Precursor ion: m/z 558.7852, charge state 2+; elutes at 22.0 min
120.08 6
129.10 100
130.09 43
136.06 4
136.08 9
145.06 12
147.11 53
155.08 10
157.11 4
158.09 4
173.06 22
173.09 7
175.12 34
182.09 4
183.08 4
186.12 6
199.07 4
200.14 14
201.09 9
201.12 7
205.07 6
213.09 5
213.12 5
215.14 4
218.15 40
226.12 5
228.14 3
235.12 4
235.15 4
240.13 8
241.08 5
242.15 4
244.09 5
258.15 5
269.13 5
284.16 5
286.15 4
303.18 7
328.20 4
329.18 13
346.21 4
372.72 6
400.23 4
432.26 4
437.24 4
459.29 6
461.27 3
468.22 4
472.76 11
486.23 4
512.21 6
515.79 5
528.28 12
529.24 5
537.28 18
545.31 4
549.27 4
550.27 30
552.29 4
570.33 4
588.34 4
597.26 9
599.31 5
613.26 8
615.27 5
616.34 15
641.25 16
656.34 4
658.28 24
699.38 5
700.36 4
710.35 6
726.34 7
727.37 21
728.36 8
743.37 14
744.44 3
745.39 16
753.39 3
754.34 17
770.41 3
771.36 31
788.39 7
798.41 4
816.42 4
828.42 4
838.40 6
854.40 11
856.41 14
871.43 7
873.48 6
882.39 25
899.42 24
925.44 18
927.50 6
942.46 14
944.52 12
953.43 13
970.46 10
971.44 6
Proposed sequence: [Carbamyl]-EAERELQAK
Estimated confidence: very high
PTMs: carbamylation on the N-terminus | Chemical formula: C45H77N15O18 | Calculated mass: 1115.5571 Da | Matched intensity: 62% | Backbone bonds with an ion: 8 of 8 | Protein match: Septin-10 (SEPTIN10, Q9P0V9) | Protein positions: 383-391 | Protein's organism: Homo sapiens | Neutral mass: 1115.556 Da | Residues the ladder does not order: none
Annotation:
147.11 y1
218.15 y2
346.21 y3
459.29 y4
588.34 y5
744.44 y6
372.72 y6^2
873.48 y7
437.24 y7^2
944.52 y8
472.76 y8^2
173.06 b1
244.09 b2
529.24 b4
658.28 b5
771.36 b6
899.42 b7
970.46 b8
129.10 y1-18
130.09 y1-17
200.14 y2-18
201.12 y2-17
328.20 y3-18
329.18 y3-17
927.50 y8-17
512.21 b4-17
641.25 b5-17
754.34 b6-17
882.39 b7-17
953.43 b8-17
145.06 a1
743.37 a6
871.43 a7
942.46 a8
550.27 precursor-17^2
173.09 internal AE-28
183.08 internal AE-18
201.09 internal AE
242.15 internal LQ
286.15 internal ER
486.23 internal AERE
528.28 internal EREL

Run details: The sample was sourced from Homo sapiens. Sample conditions: clinical group: histologically normal; time: fetal; material: testis; extract: basic reversed-phase peptide fractionation; method: basic reversed-phase fractionation, LTQ Orbitrap Elite; fraction: 13. The enzyme used for digestion was trypsin. Ion dissociation was performed by HCD.